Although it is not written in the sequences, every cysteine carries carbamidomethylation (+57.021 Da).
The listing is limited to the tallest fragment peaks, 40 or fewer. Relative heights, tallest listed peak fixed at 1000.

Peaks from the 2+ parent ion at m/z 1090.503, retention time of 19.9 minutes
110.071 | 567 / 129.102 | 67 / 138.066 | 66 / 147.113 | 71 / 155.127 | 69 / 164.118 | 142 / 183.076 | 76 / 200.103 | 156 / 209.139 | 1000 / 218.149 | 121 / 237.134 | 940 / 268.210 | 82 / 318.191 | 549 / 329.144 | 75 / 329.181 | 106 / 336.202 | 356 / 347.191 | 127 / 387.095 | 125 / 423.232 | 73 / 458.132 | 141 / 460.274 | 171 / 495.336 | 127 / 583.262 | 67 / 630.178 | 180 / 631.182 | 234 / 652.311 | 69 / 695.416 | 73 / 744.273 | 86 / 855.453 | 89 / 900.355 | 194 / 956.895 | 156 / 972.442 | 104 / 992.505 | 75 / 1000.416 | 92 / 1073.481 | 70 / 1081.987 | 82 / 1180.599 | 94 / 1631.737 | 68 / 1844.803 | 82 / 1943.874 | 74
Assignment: HVVSCSSQDSTHCAENLLK[+8.0142]
Conf.: 99%
Alternatives: -
Modifications: a heavy SILAC label on K19; Elemental formula: C81[13C]6H142N26[15N]2O33S2; Theoretical neutral mass: 2178.9878 Da; Backbone bonds with an ion: 12 of 18; Protein match: DNA repair protein XRCC1 (XRCC1, P18887); Taxon: Homo sapiens
Explained peaks:
110.071 | 567 = immonium H / 129.102 | 67 = ? / 138.066 | 66 = ? / 147.113 | 71 = ? / 155.127 | 69 = y1 / 164.118 | 142 = ? / 183.076 | 76 = ? / 200.103 | 156 = ? / 209.139 | 1000 = a2 / 218.149 | 121 = ? / 237.134 | 940 = b2 / 268.210 | 82 = y2 / 318.191 | 549 = b3-H2O / 329.144 | 75 = ? / 329.181 | 106 = ? / 336.202 | 356 = b3 / 347.191 | 127 = ? / 387.095 | 125 = ? / 423.232 | 73 = b4 / 458.132 | 141 = ? / 460.274 | 171 = ? / 495.336 | 127 = y4 / 583.262 | 67 = b5 / 630.178 | 180 = ? / 631.182 | 234 = ? / 652.311 | 69 = ? / 695.416 | 73 = y6 / 744.273 | 86 = ? / 855.453 | 89 = y7 / 900.355 | 194 = b16 2+ / 956.895 | 156 = b17 2+ / 972.442 | 104 = y17 2+ / 992.505 | 75 = y8 / 1000.416 | 92 = b9 / 1073.481 | 70 = ? / 1081.987 | 82 = parent-NH3 2+ / 1180.599 | 94 = y10 / 1631.737 | 68 = ? / 1844.803 | 82 = y16 / 1943.874 | 74 = y17

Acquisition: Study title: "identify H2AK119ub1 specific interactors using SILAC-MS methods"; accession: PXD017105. This one is from Homo sapiens. Sample conditions: strain: HEK293T; material: nuclear extract pull-down; extract: mononucleosome pull-down, in-gel digest; bait: H2AK119ub1 mononucleosome and unmodified H2A mononucleosome mixed. The digestion used trypsin. Instrument: Q Exactive, HCD.